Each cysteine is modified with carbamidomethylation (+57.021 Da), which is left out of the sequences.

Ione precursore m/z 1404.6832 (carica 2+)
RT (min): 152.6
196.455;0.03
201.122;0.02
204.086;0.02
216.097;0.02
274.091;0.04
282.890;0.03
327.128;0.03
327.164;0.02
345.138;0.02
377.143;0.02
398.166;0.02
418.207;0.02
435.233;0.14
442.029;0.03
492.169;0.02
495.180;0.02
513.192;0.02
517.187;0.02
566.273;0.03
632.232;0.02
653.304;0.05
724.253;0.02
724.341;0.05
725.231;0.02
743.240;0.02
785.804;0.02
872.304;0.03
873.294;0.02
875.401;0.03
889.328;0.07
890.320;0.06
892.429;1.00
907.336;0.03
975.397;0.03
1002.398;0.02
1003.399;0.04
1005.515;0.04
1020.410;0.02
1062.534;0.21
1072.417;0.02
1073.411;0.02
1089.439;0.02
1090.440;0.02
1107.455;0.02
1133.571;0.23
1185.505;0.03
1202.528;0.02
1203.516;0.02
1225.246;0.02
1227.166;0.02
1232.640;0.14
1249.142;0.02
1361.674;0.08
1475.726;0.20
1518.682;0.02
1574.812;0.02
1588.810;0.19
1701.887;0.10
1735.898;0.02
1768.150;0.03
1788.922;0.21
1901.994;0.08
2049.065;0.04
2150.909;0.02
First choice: ENTADDNFLSLLNEVAGIPAASMPYR (very strong)
Molecular formula: C122H190N32O42S | Calculated mass: 2807.3436 Da | Share of listed intensity explained: 85% | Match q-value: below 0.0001 | Protein's organism: Sparus aurata | Neutral mass: 2807.352 Da | Order not shown by the fragments: E1-T3, A4-N7, P19-A20, P24-R26
Annotation:
196.455;0.03 none
201.122;0.02 internal LS
204.086;0.02 none
216.097;0.02 a_2
274.091;0.04 none
282.890;0.03 none
327.128;0.03 b_3-H2O
327.164;0.02 internal PAAS
345.138;0.02 b_3
377.143;0.02 internal DNF
398.166;0.02 b_4-H2O
418.207;0.02 y_3-NH3
435.233;0.14 y_3
442.029;0.03 none
492.169;0.02 internal DDNF
495.180;0.02 none
513.192;0.02 b_5-H2O
517.187;0.02 none
566.273;0.03 y_4
632.232;0.02 none
653.304;0.05 y_5
724.253;0.02 none
724.341;0.05 y_6
725.231;0.02 none
743.240;0.02 b_7-NH3
785.804;0.02 none
872.304;0.03 none
873.294;0.02 none
875.401;0.03 y_8-NH3
889.328;0.07 b_8-H2O
890.320;0.06 b_8-NH3
892.429;1.00 y_8
907.336;0.03 b_8
975.397;0.03 none
1002.398;0.02 none
1003.399;0.04 b_9-NH3
1005.515;0.04 y_9
1020.410;0.02 none
1062.534;0.21 y_10
1072.417;0.02 none
1073.411;0.02 none
1089.439;0.02 b_10-H2O
1090.440;0.02 b_10-H2O 13C
1107.455;0.02 b_10
1133.571;0.23 y_11
1185.505;0.03 none
1202.528;0.02 b_11-H2O
1203.516;0.02 b_11-NH3
1225.246;0.02 none
1227.166;0.02 none
1232.640;0.14 y_12
1249.142;0.02 none
1361.674;0.08 y_13
1475.726;0.20 y_14
1518.682;0.02 none
1574.812;0.02 none
1588.810;0.19 y_15
1701.887;0.10 y_16
1735.898;0.02 none
1768.150;0.03 none
1788.922;0.21 y_17
1901.994;0.08 y_18
2049.065;0.04 y_19
2150.909;0.02 none

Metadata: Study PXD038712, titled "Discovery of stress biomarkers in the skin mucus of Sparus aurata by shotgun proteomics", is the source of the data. The material is from Sparus aurata. Sample conditions: material: skin mucus; treatment: repeated net-handling. The peptides come from proteins digested with trypsin. Instrument = Q Exactive.